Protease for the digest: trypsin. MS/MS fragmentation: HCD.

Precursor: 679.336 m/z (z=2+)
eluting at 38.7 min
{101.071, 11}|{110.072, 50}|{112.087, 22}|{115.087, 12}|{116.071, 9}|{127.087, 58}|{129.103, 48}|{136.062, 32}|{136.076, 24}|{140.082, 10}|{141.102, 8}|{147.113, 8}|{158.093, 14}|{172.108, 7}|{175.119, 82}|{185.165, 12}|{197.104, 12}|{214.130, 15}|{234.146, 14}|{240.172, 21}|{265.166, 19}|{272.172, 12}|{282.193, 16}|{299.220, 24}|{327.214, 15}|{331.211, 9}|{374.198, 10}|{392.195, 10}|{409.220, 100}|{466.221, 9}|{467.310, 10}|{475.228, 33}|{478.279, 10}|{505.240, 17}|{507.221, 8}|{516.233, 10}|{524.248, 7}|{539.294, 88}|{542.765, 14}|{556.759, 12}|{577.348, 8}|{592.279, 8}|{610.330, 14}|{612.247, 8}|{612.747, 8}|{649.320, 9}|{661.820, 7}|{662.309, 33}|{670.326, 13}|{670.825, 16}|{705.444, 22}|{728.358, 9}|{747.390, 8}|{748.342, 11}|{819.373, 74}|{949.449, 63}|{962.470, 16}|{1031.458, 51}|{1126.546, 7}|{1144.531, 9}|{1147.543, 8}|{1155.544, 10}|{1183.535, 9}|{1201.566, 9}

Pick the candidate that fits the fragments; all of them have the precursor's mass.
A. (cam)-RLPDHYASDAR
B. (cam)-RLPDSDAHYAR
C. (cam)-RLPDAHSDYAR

C fits best. Matches (b and y ions) = 11 for A, 14 for B and 19 for C.

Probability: 0.85
Identified fragments: 409.220 is y(3) | 539.294 is b(4) | 175.119 is y(1) | 819.373 is y(7) | 949.449 is b(8) | 1031.458 is y(9) | 110.072 is imm H | 475.228 is b(8)++ | 136.076 is imm Y | 299.220 is a(2) | 112.087 is imm R-NH3 | 670.825 is precursor-NH3++ | 214.130 is b(1) | 327.214 is b(2) | 610.330 is b(5) | 158.093 is y(1)-NH3 | 670.326 is precursor-H2O++ | 556.759 is b(9)++ | 748.342 is y(6) | 516.233 is y(9)++ | 374.198 is b(6)++ | 392.195 is y(3)-NH3 | 1144.531 is y(10) | 466.221 is b(8)-H2O++ | 1183.535 is b(10) | 747.390 is b(6) | 592.279 is b(10)++ | 507.221 is y(4)-NH3 | 524.248 is y(4)